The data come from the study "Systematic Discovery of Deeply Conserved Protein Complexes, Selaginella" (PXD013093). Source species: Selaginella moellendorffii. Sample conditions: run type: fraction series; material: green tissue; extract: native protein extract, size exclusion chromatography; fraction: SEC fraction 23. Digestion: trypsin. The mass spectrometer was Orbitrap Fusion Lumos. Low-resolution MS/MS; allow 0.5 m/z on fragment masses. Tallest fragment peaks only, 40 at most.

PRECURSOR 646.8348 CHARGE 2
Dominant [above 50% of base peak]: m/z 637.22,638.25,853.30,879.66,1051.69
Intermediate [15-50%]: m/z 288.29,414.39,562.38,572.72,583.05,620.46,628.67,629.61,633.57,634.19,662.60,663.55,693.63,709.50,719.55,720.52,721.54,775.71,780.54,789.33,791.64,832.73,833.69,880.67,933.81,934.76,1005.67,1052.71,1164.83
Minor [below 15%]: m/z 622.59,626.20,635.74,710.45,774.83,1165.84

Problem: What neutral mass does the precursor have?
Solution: Evaluating 2 × (m/z − 1.00728) gives 1291.655 Da.

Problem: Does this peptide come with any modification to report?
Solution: No reportable modification.

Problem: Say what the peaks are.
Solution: 638.25: p-H2O++, 1051.69: y_8, 879.66: y_6, 1164.83: y_9, 1005.67: b_8, 1052.71: y_8 iso1, 693.63: y_5, 880.67: y_6 iso1, 583.05: y_9++, 288.29: y_2, 414.39: b_4, 1165.84: y_9 iso1

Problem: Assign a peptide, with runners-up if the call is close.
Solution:
- KIGDWFEELR: 0.98

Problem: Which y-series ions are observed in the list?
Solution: y2, y5, y6, y8 and y9.

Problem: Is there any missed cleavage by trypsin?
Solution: 1, located after K1.

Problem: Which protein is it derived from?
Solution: Uncharacterized protein (SELMODRAFT_138301, D8TF09), residues 283 to 292; it is shared, with other genes numbering 1.

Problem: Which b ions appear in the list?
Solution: b4 and b8.